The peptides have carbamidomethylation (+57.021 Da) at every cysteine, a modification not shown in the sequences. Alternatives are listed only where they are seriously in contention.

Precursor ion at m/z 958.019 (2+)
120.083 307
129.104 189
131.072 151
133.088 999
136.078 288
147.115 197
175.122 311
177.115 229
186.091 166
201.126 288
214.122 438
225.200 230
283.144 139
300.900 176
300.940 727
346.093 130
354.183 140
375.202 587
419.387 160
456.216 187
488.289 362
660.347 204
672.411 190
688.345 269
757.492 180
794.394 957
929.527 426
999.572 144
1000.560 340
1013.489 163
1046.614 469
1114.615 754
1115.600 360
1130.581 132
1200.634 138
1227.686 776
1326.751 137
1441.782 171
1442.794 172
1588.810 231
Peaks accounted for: 175.122 [y1], 214.122 [b3], 375.202 [y3], 488.289 [y4], 660.347 [a7], 672.411 [y6], 688.345 [b7], 929.527 [y8], 1000.560 [y9], 1114.615 [y10], 1227.686 [y11], 1326.751 [y12], 1441.782 [y13], 1442.794 [y13 13C], 1588.810 [y14]
Candidate: GGVIM(ox)DVINAEQAIIAER (confidence 99%)
Mods: oxidation on M5
Theoretical neutral mass: 1913.9881 Da
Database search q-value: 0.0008
Source protein: Pyridoxal 5'-phosphate synthase subunit PdxS (pdxS, A0A1D2KR74)
Position in protein: 20-37
Order not fixed by the main ion series: G1-V3, E11-Q12, A13-I14, A16-E17

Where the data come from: Experimental condition: material: bacterial cells; medium: meat simulation medium; time: exponential growth phase. Protein cleavage by trypsin. Instrument: Q Exactive HF-X (fragmentation by HCD).